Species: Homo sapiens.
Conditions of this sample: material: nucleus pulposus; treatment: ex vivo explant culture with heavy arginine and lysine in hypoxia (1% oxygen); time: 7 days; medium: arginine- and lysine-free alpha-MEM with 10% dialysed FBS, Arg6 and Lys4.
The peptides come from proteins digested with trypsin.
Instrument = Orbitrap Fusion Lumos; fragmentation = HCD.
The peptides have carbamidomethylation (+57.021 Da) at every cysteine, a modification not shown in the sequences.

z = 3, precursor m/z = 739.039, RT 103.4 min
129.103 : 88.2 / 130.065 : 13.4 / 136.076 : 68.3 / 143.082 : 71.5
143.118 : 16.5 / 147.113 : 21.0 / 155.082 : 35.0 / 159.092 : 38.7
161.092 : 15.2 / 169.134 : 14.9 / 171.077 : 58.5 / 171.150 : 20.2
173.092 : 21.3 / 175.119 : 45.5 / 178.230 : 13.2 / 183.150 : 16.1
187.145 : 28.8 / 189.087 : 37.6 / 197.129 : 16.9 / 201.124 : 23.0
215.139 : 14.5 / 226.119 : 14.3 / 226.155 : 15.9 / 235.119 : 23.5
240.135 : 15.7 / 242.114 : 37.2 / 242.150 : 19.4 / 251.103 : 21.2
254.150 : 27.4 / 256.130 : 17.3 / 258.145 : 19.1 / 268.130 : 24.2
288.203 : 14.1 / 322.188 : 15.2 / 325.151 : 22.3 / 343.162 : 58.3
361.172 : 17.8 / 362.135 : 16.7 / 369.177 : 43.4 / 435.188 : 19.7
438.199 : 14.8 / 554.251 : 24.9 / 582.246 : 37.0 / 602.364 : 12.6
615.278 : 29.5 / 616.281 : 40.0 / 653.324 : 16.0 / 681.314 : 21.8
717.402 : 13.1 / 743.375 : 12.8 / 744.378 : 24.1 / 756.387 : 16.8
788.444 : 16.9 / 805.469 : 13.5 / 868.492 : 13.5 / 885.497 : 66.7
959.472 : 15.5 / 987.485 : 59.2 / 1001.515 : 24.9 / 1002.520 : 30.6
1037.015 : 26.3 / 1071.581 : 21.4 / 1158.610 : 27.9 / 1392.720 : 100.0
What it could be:
- [+43.0058]-VVGGCVAHPHSWPWQVSLR [90%]
Theoretical neutral mass: 2214.0905 Da | Backbone bonds with an ion: 10 of 18 | Protein match: Plasminogen (PLG, P00747) | Residues: 581-599 | Taxon: Homo sapiens | Order not shown by the fragments: G3-H8, P9-H10, Q15-S17
Marked peaks:
- 1392.720: y11
- 143.082: b1
- 885.497: y7
- 987.485: y17^2
- 175.119: y1
- 159.092: immonium W
- 1158.610: y9
- 1037.015: y18^2
- 1071.581: y8
- 242.150: b2
- 788.444: y6
- 756.387: y12-18^2
- 288.203: y2
- 602.364: y5